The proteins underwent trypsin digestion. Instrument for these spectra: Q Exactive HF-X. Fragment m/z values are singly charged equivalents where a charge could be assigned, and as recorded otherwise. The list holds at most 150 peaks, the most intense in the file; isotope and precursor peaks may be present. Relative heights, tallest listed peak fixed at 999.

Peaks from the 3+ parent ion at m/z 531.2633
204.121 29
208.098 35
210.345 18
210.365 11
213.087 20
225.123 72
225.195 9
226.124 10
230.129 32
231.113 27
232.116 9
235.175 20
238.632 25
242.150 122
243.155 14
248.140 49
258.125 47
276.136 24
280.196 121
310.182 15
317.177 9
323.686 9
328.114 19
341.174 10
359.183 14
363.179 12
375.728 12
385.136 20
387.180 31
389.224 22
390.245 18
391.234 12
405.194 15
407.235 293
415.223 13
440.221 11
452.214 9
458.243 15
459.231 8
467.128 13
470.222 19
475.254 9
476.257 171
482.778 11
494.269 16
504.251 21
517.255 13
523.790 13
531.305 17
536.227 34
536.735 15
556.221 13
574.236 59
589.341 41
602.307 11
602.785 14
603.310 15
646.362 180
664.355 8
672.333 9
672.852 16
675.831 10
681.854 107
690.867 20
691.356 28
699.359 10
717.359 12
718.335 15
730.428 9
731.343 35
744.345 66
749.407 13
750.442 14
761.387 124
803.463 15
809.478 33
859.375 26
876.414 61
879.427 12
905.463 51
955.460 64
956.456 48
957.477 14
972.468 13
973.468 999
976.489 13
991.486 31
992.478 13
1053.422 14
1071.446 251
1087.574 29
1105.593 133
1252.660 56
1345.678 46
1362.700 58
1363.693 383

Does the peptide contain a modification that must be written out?
Yes. Modification entry: a SILAC label on K4, phosphorylation on S10 and a heavy SILAC label on R13.

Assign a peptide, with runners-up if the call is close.
#1 IQFK(+4.03)PDDGIS(+79.97)PER(+6.02): 99%

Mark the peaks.
y9-H3PO4 = 973.468, y3 = 407.235, y9 = 1071.446, y6-H3PO4 = 646.362, y4-H3PO4 = 476.257, y10-H3PO4 = 1105.593, y7-H3PO4 = 761.387, b2 = 242.150, internal FK(+4.03) = 280.196, b2-NH3 = 225.123, y6 = 744.345, y8-H3PO4 = 876.414, y4 = 574.236, y11-H3PO4 = 1252.660, b8 = 905.463, internal QF-CO = 248.140, y5-H3PO4 = 589.341, y12-NH3++ = 731.343, y9++ = 536.227, b10-H3PO4 = 1087.574, y3++ = 204.121, y7 = 859.375, y4-H3PO4++ = 238.632, internal QF = 276.136, y3-H2O = 389.224, internal PDDG = 385.136, y12-H3PO4++ = 690.867, internal PD = 213.087, internal PDD = 328.114, y2 = 310.182, b2 isotope = 243.155, y4-H2O = 556.221, b2-NH3 isotope = 226.124, y6-H3PO4++ = 323.686

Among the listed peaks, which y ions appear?
y2, y3, y4, y6, y7 and y9.

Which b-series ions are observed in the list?
b2 and b8.

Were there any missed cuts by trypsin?
It has none.